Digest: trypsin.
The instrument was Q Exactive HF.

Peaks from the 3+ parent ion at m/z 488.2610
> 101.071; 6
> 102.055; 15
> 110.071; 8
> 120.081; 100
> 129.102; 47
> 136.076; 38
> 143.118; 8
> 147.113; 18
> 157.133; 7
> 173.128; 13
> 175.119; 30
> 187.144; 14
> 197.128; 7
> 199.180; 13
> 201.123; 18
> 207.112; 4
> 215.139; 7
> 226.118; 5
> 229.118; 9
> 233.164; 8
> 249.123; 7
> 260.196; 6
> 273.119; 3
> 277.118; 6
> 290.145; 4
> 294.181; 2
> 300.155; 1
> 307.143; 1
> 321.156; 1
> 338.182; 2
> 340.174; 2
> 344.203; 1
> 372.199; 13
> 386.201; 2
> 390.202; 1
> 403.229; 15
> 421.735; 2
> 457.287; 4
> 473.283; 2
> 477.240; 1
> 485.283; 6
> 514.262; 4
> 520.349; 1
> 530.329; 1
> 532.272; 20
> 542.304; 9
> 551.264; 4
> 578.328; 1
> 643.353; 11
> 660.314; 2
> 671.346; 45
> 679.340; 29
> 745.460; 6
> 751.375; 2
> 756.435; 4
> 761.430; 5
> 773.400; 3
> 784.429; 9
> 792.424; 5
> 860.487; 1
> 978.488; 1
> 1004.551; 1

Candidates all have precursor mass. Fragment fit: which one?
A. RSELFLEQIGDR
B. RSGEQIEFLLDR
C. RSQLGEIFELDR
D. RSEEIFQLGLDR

Answer: C
Series b and y, matched ions: 2 for A, 5 for B, 13 for C and 3 for D.

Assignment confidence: almost certain, 99%
Annotated peaks:
175.119,y1
290.145,y2
403.229,y3
532.272,y4
679.340,y5
340.174,y5++
792.424,y6
978.488,y8
372.199,b3
485.283,b4
542.304,b5
671.346,b6
784.429,b7
273.119,y2-NH3
386.201,y3-NH3
514.262,y4-H2O
344.203,a3
457.287,a4
643.353,a6
756.435,a7
201.123,int LD-CO
229.118,int LD
249.123,int FE-CO
277.118,int FE
300.155,int LGE
390.202,int EIF
101.071,Imm-Q
102.055,Imm-E
120.081,Imm-F